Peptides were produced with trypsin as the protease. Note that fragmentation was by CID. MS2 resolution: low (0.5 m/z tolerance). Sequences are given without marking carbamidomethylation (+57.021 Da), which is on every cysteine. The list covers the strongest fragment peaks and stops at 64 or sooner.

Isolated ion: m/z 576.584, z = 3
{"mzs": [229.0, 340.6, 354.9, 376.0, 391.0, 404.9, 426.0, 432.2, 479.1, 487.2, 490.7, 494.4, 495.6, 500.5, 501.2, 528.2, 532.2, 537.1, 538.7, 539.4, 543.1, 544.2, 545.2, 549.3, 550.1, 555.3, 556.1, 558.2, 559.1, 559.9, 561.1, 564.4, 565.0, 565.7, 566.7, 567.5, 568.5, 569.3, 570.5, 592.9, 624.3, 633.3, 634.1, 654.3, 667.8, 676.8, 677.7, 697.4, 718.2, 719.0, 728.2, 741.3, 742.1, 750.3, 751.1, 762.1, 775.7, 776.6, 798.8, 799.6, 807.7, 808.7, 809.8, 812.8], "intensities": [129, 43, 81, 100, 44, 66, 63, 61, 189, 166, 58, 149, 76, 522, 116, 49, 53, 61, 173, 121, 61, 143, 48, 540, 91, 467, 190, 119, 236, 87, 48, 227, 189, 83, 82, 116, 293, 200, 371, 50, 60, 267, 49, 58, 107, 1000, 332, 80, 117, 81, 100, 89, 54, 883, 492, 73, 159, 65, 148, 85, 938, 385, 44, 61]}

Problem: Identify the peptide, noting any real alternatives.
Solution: IDM(+15.99)SEYM(+15.99)EQHSVAR
How sure: 99%
Alternatives: n/a

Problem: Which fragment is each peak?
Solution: y11²⁺ = 676.8, y13²⁺ = 807.7, y12²⁺ = 750.3, y12³⁺ = 500.5, parent-H2O³⁺ = 570.5, y10²⁺ = 633.3, y8²⁺ = 487.2, b2 = 229.0, b3 = 376.0, y6 = 697.4, y4 = 432.2

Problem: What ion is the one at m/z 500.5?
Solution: m/z 500.5 represents y12³⁺, namely the last 12 residues (MSEYMEQHSVAR), charge 3+.

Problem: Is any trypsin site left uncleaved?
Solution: None were missed.